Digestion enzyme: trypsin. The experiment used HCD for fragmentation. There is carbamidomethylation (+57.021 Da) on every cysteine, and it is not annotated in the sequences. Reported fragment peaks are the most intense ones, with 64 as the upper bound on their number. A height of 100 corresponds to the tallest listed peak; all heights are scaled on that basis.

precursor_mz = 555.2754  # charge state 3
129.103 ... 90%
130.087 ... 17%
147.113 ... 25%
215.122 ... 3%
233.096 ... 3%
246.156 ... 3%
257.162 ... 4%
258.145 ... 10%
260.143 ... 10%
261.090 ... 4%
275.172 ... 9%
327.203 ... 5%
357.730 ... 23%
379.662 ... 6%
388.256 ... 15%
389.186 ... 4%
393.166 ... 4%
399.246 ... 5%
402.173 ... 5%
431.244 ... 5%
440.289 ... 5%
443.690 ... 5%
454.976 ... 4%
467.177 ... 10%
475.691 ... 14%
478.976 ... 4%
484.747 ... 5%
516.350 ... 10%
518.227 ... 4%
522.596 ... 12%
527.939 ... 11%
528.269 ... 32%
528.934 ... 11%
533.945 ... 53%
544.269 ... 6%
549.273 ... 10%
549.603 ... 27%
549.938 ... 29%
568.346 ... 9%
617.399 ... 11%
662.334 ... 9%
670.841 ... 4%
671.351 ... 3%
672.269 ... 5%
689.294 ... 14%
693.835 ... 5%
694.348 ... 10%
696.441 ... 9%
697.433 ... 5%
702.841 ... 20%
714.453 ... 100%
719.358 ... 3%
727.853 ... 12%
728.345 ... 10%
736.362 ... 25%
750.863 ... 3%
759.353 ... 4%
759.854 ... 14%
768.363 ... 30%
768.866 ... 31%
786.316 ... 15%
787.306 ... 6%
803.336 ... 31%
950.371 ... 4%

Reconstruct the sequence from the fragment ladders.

The precursor ion (m/z 555.2754, charge 3+) has a neutral mass of 1662.804 Da.

y series from the C-terminal end, starting value H2O + H+ (19.018):
y1 147.113: +128.095 = K
y2 275.172: +128.059 = Q
y3 388.256: +113.084 = L/I
y4 516.350: +128.094 = K
y5 617.399: +101.049 = T
y6 714.453: +97.054 = P
From the last y ion to the intact peptide (MH+): 949.36 = residues not identified by this step

b ladder from the N-terminus, baseline proton = 1.007:
b2 260.143: +259.136 = possibly K + M
b3 389.186: +129.043 = E
b4 518.227: +129.041 = E
b6 689.294: +171.067 = possibly G + N
b7 803.336: +114.042 = N
b8 950.371: +147.035 = M(+15.99)

So far the sequence reads [259.136]EE[171.067]NM[Oxidation]PTKLQK, with masses in place of the unread parts. Each L may be isoleucine.

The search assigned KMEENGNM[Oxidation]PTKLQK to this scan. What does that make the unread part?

The gap of 259.136 is KM, calculated 259.135.
The gap of 171.067 is NG, calculated 171.064.
Its calculated mass is 1662.807 Da, and the precursor gives 1662.804.

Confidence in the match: 99%
What each peak is: 147.113 [y1], 275.172 [y2], 388.256 [y3], 516.350 [y4], 617.399 [y5], 714.453 [y6], 357.730 [y6++], 431.244 [y7++], 702.841 [y12++], 768.363 [y13++], 260.143 [b2], 389.186 [b3], 518.227 [b4], 689.294 [b6], 803.336 [b7], 402.173 [b7++], 950.371 [b8], 475.691 [b8++], 759.353 [b13++], 129.103 [y1-H2O], 130.087 [y1-NH3], 257.162 [y2-H2O], 258.145 [y2-NH3], 696.441 [y6-H2O], 697.433 [y6-NH3], 399.246 [y7-CH4SO++], 670.841 [y12-CH4SO++], 693.835 [y12-H2O++], 736.362 [y13-CH4SO++], 759.854 [y13-NH3++], 672.269 [b6-NH3], 786.316 [b7-NH3], 393.166 [b7-H2O++], 467.177 [b8-NH3++], 533.945 [p-CH4SO+++], 549.273 [p-H2O+++], 549.603 [p-NH3+++], 233.096 [ME-CO internal], 261.090 [ME internal], 327.203 [PTK internal], 440.289 [PTKL internal], 568.346 [PTKLQ internal], 549.938 [p-NH3+++ isotope], 768.866 [y13++ isotope]